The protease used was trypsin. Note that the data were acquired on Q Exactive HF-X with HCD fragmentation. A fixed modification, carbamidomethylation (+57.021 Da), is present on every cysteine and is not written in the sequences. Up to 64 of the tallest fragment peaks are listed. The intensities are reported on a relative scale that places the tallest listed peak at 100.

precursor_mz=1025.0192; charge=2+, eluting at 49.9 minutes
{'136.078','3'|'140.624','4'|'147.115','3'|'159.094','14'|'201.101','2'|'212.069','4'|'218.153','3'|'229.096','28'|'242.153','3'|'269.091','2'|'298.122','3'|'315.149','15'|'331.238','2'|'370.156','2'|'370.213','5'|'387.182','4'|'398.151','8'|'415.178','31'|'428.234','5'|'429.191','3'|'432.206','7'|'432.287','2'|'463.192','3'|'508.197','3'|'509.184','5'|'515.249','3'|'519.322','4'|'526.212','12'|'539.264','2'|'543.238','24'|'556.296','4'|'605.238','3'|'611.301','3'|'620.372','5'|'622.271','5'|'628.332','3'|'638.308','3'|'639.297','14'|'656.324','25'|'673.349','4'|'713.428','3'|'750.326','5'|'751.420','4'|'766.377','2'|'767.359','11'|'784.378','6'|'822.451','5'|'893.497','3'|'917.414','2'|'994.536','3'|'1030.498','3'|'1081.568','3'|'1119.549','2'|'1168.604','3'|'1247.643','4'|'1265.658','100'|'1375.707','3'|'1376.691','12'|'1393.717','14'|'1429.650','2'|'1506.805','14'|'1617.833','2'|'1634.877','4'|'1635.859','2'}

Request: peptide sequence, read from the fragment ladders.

Precursor m/z = 1025.0192, charge = 2+, neutral mass = 2048.024 Da.

Here is the y series, read from the C-terminus and starting from water plus a proton (19.018):
y1 147.115: +128.097 = K
y2 218.153: +71.038 = A
y3 331.238: +113.085 = L/I
y4 432.287: +101.049 = T
y5 519.322: +87.035 = S
y6 620.372: +101.050 = T
y8 822.451: +202.079 = a gap that may be A + M, or T + T (this step gives no order)
y10 994.536: +172.085 = a gap that may be A + T (this step gives no order)
y11 1081.568: +87.032 = S
y12 1168.604: +87.036 = S
y13 1265.658: +97.054 = P
y14 1393.717: +128.059 = Q
y15 1506.805: +113.088 = L/I
y16 1634.877: +128.072 = Q
From the last y ion to the whole peptide (MH+): 414.15 = a gap, left open

b series, N-terminal residue first, counted from a proton (1.007):
b2 229.096: +228.089 = a gap that may be M + P, or N + N (this step gives no order)
b3 415.178: +186.082 = W
b4 543.238: +128.060 = Q
b5 656.324: +113.086 = L/I
b6 784.378: +128.054 = Q

From these steps alone: [gap 228.089]WQLQPSS[gap 172.085][gap 202.079]TSTLAK. L = Leu or Ile.

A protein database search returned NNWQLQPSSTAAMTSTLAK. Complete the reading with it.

NN weighs 228.086, for the gap of 228.089.
TA weighs 172.085, for the gap of 172.085.
AM weighs 202.078, for the gap of 202.079.
The whole peptide comes to 2048.000 Da, against 2048.024 measured.

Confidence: 0.99
Peak assignments: 1265.658 = y13; 415.178 = b3; 229.096 = b2; 656.324 = b5; 543.238 = b4; 315.149 = internal WQ; 1393.717 = y14; 1506.805 = y15; 159.094 = W immonium; 639.297 = b5-NH3; 526.212 = b4-NH3; 1376.691 = y14-NH3; 767.359 = b6-NH3; 398.151 = b3-NH3; 784.378 = b6; 620.372 = y6; 822.451 = y8; 428.234 = internal WQL; 370.213 = internal QLQ; 1634.877 = y16; 387.182 = a3; 1247.643 = y13-H2O; 556.296 = internal WQLQ; 212.069 = b2-NH3; 519.322 = y5; 429.191 = internal NWQ; 1168.604 = y12; 1081.568 = y11; 994.536 = y10; 1375.707 = y14-H2O; 628.332 = a5; 147.115 = y1; 218.153 = y2; 242.153 = internal QL; 638.308 = b5-H2O; 766.377 = b6-H2O; 1617.833 = y16-NH3; 432.287 = y4; 331.238 = y3; 201.101 = a2